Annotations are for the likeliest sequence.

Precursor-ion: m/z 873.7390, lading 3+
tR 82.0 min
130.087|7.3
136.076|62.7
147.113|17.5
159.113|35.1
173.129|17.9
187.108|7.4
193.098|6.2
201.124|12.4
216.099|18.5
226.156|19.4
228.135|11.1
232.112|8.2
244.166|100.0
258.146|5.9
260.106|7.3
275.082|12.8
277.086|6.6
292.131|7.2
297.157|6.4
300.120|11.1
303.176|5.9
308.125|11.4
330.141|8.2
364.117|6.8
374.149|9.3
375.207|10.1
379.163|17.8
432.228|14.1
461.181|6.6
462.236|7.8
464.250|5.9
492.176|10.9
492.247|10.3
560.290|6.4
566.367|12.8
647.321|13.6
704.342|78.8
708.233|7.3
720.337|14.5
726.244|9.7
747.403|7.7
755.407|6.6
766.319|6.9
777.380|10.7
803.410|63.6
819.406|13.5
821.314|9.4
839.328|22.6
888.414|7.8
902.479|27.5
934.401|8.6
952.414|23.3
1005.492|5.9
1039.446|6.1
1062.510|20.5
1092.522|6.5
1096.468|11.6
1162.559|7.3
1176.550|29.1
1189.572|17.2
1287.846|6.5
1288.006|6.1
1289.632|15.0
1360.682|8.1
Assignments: 147.113 y1+ +K, 244.166 y2+ +P, 375.207 y3+ +M, 432.228 y4+ +G, 560.290 y5+ +Q, 647.321 y6+ +S, 704.342 y7+ +G, 803.410 y8+ +V, 902.479 y9+ +V, 1062.510 y10+ +C(+57.02), 1176.550 y11+ +N, 1289.632 y12+ +L, 1360.682 y13+ +A, 216.099 b2+ +SQ, 492.176 b4+ +M(+15.99)E, 726.244 b6+ +SM(+15.99), 839.328 b7+ +L, 952.414 b8+ +I, 1039.446 b9+ +S, 1096.468 b10+ +G, 130.087 y1-NH3+, 226.156 y2-H2O+, 708.233 b6-H2O+, 821.314 b7-H2O+, 888.414 b8-CH4SO+, 934.401 b8-H2O+, 173.129 int. IS-CO, 201.124 int. IS, 228.135 int. LN, 232.112 int. C(+57.02)V-CO, 258.146 int. ISG, 260.106 int. C(+57.02)V, 275.082 int. NC(+57.02), 277.086 int. M(+15.99)E, 292.131 int. GYA, 308.125 int. SGY, 330.141 int. GSQG, 364.117 int. M(+15.99)ES, 374.149 int. NC(+57.02)V, 379.163 int. SGYA, 462.236 int. YALN, 136.076 imm(Y)
Rank 1: SQM(+15.99)ESM(+15.99)LISGYALNC(+57.02)VVGSQGMPK (0.99)
Elemental formula: C108H179N29O38S4
Monoisotopic mass: 2618.1849 Da
Error: +3.9 ppm
Explained intensity: 78%
Backbone bonds with an ion: 20 of 23
From protein: T-complex protein 1 subunit alpha (TCP1, P17987)
Neutral mass: 2618.195 Da
Order not shown by the fragments: S1-Q2, M3-E4, S5-M6

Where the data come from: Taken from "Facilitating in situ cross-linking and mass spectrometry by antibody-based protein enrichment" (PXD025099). The material is from Homo sapiens. Experimental condition: material: cells; treatment: in situ cross-linking with DSS; extract: anti-CCT antibody immunoprecipitation. Enzyme: trypsin. MS instrument: Q Exactive HF | fragmentation: HCD.